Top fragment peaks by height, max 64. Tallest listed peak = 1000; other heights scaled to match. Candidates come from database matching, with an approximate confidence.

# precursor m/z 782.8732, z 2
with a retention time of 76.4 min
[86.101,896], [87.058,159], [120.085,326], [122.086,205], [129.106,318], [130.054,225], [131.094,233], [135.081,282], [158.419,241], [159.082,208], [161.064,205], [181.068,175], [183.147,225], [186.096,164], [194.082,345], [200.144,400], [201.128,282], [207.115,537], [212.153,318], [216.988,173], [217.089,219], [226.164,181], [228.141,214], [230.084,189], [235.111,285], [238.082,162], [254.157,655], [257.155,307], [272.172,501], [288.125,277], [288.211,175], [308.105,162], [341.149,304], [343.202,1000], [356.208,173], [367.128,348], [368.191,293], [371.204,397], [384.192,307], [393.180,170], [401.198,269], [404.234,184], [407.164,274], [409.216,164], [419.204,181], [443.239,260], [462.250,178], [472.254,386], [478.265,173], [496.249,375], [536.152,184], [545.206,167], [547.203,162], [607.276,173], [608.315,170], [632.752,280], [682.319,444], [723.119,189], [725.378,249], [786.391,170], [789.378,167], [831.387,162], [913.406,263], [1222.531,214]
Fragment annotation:
ion	m/z
y3 +FDK	409.216
y4 +S	496.249
y6 +GE	682.319
y10	1222.531
b2 +AS	159.082
b3 +I	272.172
b4 +A	343.202
y1-H2O	129.106
y5-H2O	607.276
b3-H2O	254.157
immonium L/I	86.101
immonium F	120.085
Proposed peptide: ASIAYFTEGESFDK, 90%
Calculated mass: 1563.7093 Da | Bonds covered: 6 of 13 | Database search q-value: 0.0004 | Neutral mass: 1563.732 Da | Residues whose order the peaks leave open: A1-S2, Y5-E8, G9-E10, F12-K14

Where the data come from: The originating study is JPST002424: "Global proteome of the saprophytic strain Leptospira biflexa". Experimental condition: organism: Leptospira biflexa; strain: serovar Patoc strain Patoc 1 (Paris); fraction: gel section 9. Cleaved with trypsin. Analysis was carried out on Q Exactive.